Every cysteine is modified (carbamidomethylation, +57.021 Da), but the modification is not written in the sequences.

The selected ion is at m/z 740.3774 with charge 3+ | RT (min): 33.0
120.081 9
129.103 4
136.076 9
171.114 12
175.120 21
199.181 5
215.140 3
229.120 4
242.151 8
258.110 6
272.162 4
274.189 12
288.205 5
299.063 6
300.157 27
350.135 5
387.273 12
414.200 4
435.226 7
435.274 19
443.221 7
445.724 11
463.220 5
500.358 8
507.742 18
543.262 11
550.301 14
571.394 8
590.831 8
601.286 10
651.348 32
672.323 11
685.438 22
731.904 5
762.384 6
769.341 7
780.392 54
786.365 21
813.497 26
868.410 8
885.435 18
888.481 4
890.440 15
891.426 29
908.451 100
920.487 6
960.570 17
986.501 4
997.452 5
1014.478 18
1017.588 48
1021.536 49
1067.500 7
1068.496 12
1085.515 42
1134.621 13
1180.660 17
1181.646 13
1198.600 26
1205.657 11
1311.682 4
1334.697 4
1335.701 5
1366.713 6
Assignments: [(120.081, "immonium F"), (175.120, "y1+"), (229.120, "internal DL"), (242.151, "internal IQ"), (258.110, "internal QE"), (288.205, "y2+"), (300.157, "internal VEA"), (414.200, "internal EANV"), (435.274, "y3+"), (443.221, "b8++"), (445.724, "y7-H2O++"), (507.742, "b9++"), (543.262, "b10++"), (550.301, "y4+"), (601.286, "b5+"), (651.348, "y5+"), (672.323, "b6+"), (762.384, "y6-H2O+"), (769.341, "b7-NH3+"), (780.392, "y6+"), (786.365, "b7+"), (868.410, "b8-NH3+"), (885.435, "b8+"), (890.440, "y7-H2O+"), (891.426, "y7-NH3+"), (908.451, "y7+"), (997.452, "b9-NH3+"), (1014.478, "b9+"), (1021.536, "y8+"), (1067.500, "b10-H2O+"), (1068.496, "b10-NH3+"), (1085.515, "b10+"), (1134.621, "y9+"), (1198.600, "b11+"), (1205.657, "y10+"), (1311.682, "b12+"), (1334.697, "y11+"), (1335.701, "y11+ 13C")]
Ranking:
* KS[Formyl]DLEANVEALIQETDFLR (prob. 0.60)
* [Formyl]-KSDLEANVEALIQETDFLR (prob. 0.25)
Same sequence; the site is what is uncertain.
Precursor neutral mass: 2218.110 Da

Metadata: The proteins had been digested by trypsin. Run on Orbitrap Fusion Lumos, fragmented with HCD.